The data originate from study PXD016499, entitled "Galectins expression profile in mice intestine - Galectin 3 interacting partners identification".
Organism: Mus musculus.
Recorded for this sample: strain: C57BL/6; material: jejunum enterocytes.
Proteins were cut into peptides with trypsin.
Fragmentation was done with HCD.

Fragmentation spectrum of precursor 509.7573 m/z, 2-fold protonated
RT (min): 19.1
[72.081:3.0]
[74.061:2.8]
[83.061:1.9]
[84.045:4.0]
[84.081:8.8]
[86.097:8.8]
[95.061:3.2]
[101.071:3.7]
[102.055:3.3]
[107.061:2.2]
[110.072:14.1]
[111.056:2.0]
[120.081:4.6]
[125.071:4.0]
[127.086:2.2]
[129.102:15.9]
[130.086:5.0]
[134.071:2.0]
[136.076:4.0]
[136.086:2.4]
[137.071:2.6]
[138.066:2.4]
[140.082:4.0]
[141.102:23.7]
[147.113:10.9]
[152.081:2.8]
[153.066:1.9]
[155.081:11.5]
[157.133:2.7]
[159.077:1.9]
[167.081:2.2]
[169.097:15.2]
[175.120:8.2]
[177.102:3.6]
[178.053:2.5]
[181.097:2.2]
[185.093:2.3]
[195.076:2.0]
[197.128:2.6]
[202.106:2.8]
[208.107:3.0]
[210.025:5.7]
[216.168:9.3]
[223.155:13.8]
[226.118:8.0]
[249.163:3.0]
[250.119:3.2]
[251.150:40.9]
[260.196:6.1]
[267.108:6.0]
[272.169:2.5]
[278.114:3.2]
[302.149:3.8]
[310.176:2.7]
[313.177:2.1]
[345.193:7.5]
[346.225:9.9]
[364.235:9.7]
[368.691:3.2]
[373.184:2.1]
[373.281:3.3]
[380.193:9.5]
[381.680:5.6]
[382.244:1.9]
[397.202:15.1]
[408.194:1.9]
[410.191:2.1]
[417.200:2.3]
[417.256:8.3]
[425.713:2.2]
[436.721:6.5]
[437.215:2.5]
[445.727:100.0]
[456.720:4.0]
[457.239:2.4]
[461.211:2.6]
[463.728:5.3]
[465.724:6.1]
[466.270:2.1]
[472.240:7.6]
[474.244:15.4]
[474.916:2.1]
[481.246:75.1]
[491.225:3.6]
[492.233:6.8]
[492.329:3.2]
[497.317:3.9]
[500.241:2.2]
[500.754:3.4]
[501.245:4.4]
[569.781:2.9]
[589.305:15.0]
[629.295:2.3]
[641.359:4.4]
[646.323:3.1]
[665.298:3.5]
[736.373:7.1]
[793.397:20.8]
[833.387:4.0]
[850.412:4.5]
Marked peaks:
147.113: y1
417.256: y3
589.305: y4
646.323: y5
793.397: y6
397.202: y6^2+
850.412: y7
425.713: y7^2+
474.244: y8^2+
169.097: b2
226.118: b3
373.184: b4
129.102: y1-H2O
130.086: y1-NH3
629.295: y5-NH3
833.387: y7-NH3
417.200: y7-NH3^2+
465.724: y8-NH3^2+
208.107: b3-H2O
141.102: a2
345.193: a4
500.754: prec-H2O^2+
501.245: prec-NH3^2+
302.149: internal PGF
84.081: immonium K-NH3
120.081: immonium F
Proposed peptide: APGFGD[Carbamidomethyl]NRK
Assignment confidence: very likely
Lower-ranked matches: nothing close
Modifications: carbamidomethylation on D6
Error: +0.8 ppm
Explained intensity: 30%
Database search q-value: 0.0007
From protein: 60 kDa heat shock protein, mitochondrial (Hspd1, P63038)
Residues: 302-310
Precursor neutral mass: 1017.500 Da
Order not fixed by the main ion series: N7-R8